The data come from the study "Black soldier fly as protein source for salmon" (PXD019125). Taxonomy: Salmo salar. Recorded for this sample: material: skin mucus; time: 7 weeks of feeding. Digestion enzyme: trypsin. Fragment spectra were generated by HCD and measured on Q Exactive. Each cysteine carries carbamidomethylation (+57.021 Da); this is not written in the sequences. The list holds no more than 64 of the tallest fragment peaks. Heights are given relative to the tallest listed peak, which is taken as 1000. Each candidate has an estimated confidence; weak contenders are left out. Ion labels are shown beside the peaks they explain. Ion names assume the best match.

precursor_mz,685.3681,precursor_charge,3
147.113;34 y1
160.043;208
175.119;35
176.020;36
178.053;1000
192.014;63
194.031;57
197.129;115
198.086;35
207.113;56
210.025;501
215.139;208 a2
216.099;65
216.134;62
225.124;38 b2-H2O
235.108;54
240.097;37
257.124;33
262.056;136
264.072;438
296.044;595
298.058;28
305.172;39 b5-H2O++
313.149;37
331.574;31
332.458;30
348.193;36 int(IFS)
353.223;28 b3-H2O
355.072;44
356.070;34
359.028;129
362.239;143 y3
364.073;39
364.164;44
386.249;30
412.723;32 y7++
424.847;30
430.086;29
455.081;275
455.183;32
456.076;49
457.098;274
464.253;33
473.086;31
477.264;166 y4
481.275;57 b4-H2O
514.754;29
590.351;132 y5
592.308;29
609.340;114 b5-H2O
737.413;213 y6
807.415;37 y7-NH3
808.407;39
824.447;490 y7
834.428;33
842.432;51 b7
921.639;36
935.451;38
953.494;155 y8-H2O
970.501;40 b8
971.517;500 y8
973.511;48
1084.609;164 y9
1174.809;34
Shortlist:
#1 ELKQQQSQIFSFLDSKK, probability 0.99
PTMs: none | Calculated mass: 2053.0844 Da | Precursor mass error: -0.9 ppm | Share of listed intensity explained: 35% | Bonds covered: 9 of 16 | Protein: SH3 domain-binding glutamic acid-rich-like protein 3 (SH3L3, B5X6G0) | Protein positions: 15-31 | Species: Salmo salar | Residues the ladder does not order: E1-S7, S15-K16